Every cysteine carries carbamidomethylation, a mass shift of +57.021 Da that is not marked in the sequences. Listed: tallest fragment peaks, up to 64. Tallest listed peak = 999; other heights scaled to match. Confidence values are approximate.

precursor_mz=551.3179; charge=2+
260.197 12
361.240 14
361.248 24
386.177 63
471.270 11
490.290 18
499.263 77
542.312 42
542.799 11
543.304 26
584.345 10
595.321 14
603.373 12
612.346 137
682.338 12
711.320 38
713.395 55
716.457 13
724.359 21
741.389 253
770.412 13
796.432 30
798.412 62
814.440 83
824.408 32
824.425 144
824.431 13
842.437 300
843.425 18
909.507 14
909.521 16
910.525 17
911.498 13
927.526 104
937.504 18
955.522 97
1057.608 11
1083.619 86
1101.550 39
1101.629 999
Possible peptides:
1. RNDILETIK, confident, 99%
Molecular formula: C47H84N14O16; Error: +2.1 ppm; Intensity explained: 84%; Bonds covered: 6 of 8; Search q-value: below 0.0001; Order taken from the database: R1-D3
Ion assignments: 260.197 (y(2)) | 361.248 (y(3)) | 490.290 (y(4)) | 603.373 (y(5)) | 716.457 (y(6)) | 386.177 (b(3)) | 499.263 (b(4)) | 612.346 (b(5)) | 741.389 (b(6)) | 842.437 (b(7)) | 955.522 (b(8)) | 927.526 (y(8)-H2O) | 595.321 (b(5)-NH3) | 724.359 (b(6)-NH3) | 824.425 (b(7)-H2O) | 937.504 (b(8)-H2O) | 471.270 (a(4)) | 713.395 (a(6)) | 814.440 (a(7)) | 542.312 (parent-H2O 2+) | 542.799 (parent-NH3 2+) | 1101.629 (parent)

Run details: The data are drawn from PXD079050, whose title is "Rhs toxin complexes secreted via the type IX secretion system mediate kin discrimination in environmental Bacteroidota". In terms of species, the sample is from Chryseobacterium nematophagum. Sample conditions: material: culture supernatant (secreted proteins); time: overnight culture; extract: TCA precipitation. Digestion: trypsin. Analysis was carried out on timsTOF HT.